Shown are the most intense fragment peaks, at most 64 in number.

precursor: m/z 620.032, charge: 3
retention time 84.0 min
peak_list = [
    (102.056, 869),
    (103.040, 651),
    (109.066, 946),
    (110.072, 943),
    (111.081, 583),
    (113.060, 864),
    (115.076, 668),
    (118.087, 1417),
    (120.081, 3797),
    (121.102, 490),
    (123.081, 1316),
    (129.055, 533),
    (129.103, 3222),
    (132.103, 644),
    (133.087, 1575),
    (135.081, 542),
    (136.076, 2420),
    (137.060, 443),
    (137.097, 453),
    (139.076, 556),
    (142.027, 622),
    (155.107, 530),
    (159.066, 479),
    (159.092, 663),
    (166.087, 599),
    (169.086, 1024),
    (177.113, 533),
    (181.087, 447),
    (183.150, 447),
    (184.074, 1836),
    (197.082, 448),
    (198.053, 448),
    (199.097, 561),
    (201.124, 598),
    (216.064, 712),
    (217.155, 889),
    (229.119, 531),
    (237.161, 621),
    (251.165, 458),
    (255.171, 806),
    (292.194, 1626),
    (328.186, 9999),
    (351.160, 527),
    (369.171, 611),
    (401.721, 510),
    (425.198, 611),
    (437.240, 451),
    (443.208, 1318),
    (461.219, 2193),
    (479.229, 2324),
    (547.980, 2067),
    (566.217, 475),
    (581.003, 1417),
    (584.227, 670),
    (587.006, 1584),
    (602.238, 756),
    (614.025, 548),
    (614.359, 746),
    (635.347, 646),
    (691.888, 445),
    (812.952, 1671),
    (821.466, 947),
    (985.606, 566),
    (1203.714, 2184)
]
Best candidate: RRLNDFASAVRILEVV - good, 90%
Chemical formula: C82H140N26O23
Share of listed intensity explained: 36%
From protein: Cytochrome c oxidase subunit 5A, mitochondrial (Cox5a, P12787)
Precursor neutral mass: 1857.074 Da
Fragment matches: {"118.087": "y1 +V", "217.155": "y2 +V", "985.606": "y9", "1203.714": "y11 +FA", "328.186": "b5^2", "401.721": "b6^2 +F", "437.240": "b7^2 +A", "821.466": "b14^2", "635.347": "b11-NH3^2", "691.888": "b12-NH3^2", "812.952": "b14-NH3^2", "614.025": "precursor-H2O^3", "614.359": "precursor-NH3^3", "102.056": "imm. E", "120.081": "imm. F"}

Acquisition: Sample from Mus musculus. Sample conditions: material: brain; strain: C57BL/KS; genotype: Lepr db/+; health: lean control; time: age 15 weeks. Protease digestion: not performed. Method used for fragmentation: HCD.